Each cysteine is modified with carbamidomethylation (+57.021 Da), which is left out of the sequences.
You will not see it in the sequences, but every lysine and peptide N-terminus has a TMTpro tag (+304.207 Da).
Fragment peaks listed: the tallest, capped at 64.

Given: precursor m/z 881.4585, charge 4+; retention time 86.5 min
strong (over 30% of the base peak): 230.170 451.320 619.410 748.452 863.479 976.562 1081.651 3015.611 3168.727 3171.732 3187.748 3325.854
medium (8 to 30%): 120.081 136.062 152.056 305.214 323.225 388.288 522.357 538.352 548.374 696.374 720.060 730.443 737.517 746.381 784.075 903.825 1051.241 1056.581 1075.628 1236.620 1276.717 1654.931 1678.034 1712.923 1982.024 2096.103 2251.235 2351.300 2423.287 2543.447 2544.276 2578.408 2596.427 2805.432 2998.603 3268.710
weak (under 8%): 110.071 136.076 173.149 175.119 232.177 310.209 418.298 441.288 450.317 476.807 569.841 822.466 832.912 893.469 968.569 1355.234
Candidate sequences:
1. KGSAEGS(ph)S(ph)DEEGKLVIDEPAK, firm, 99%
Modifications: phosphorylation on S7 and phosphorylation on S8
Molecular formula: C121[13C]28H250N28[15N]8O55P2
Backbone bonds with an ion: 14 of 20
Source protein: Hepatoma-derived growth factor (Hdgf, P51859)
Protein's organism: Mus musculus
Measured neutral mass: 3521.805 Da
Peaks accounted for:
y1 451.320
y2 522.357
y3 619.410
y3²⁺ 310.209
y4 748.452
y5 863.479
y6 976.562
y7 1075.628
y10 1678.034
y12²⁺ 968.569
b1 737.517
b3²⁺ 441.288
b4²⁺ 476.807
b5 1081.651
b6²⁺ 569.841
y4-H2O 730.443
y18-H3PO4 2544.276
cleaved tag 305.214

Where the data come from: Sample origin: Mus musculus. Sample conditions: material: chondrocytes; extract: phosphopeptide enriched (Fe-NTA); fraction: 09. Proteins were digested with trypsin. The mass spectrometer was Orbitrap Fusion Lumos.